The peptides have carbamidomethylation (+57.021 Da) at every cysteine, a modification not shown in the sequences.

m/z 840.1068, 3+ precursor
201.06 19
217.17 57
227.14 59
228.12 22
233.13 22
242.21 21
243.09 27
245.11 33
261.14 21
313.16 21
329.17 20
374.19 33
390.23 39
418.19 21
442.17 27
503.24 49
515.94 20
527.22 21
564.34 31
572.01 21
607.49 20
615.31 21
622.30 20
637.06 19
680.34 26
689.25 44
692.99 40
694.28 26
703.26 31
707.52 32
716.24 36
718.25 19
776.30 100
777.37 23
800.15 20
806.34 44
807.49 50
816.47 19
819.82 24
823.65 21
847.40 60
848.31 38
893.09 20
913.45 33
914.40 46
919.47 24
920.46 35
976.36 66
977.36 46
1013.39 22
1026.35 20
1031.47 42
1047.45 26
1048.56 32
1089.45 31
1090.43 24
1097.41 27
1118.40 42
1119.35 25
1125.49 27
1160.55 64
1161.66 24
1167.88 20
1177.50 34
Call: GKSDFSLFSPYLEQLIEFNKR, probable
Modifications: none; Theoretical neutral mass: 2517.2904 Da; Mass error: +3.3 ppm; Matched intensity: 11%; Source protein: Carboxypeptidase 1 (ypwA, P50848); Protein positions: 122-142; Precursor neutral mass: 2517.299 Da; Order not shown by the fragments: G1-S6, L7-Y11, L12-E13, F18-R21
Peak annotations:
806.34  y6
245.11  a3
913.45  b16^2+
564.34  y4
1047.45  y8
919.47  y7
615.31  b11^2+
622.30  b6

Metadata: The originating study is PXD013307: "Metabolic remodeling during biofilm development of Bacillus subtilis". The material is from Bacillus subtilis subsp. subtilis NCIB 3610 = ATCC 6051 = DSM 10. Conditions of this sample: strain: NCIB 3610; material: pellicle biofilm cells; time: 28 h. Proteolytic enzyme: trypsin. Ion dissociation was performed by HCD. Low-resolution MS/MS; allow 0.5 m/z on fragment masses.